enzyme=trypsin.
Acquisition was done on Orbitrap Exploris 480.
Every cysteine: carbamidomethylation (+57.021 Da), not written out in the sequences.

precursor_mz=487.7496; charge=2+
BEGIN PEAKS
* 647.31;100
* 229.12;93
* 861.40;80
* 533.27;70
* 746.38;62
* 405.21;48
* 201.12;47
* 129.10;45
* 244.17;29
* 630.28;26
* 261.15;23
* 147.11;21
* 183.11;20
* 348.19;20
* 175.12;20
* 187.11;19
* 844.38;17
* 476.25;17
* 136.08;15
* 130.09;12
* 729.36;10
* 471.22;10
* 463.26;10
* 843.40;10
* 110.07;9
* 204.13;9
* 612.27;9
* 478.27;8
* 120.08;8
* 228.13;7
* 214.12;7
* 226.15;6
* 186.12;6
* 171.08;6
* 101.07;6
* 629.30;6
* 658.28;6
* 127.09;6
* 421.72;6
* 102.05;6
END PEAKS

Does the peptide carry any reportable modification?
No modifications to list.

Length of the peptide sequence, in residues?
Peptide length = 11 residues.

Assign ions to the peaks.
y1 +K at 147.11, y2 +G at 204.13, y3 +G at 261.15, y4 +S at 348.19, y5 +G at 405.21, y6 +A at 476.25, y7 +G at 533.27, y8 +N at 647.31, y9 +V at 746.38, y10 +D at 861.40, b2 +ID at 229.12, y1-H2O at 129.10, y1-NH3 at 130.09, y2-H2O at 186.12, y2-NH3 at 187.11, y8-H2O at 629.30, y8-NH3 at 630.28, y9-NH3 at 729.36, y10-NH3 at 844.38, a2 at 201.12, int(VN) at 214.12

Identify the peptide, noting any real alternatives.
IDVNGAGSGGK
Probability: 0.99

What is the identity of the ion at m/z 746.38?
Peak m/z 746.38 -> y9: the last 9 residues (VNGAGSGGK), charge 1+.

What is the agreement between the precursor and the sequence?
That is an error of +1.8 ppm, since the calculated m/z is 487.7487.

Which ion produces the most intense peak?
m/z 647.31 represents y8, namely the last 8 residues (NGAGSGGK), charge 1+.

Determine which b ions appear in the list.
b2.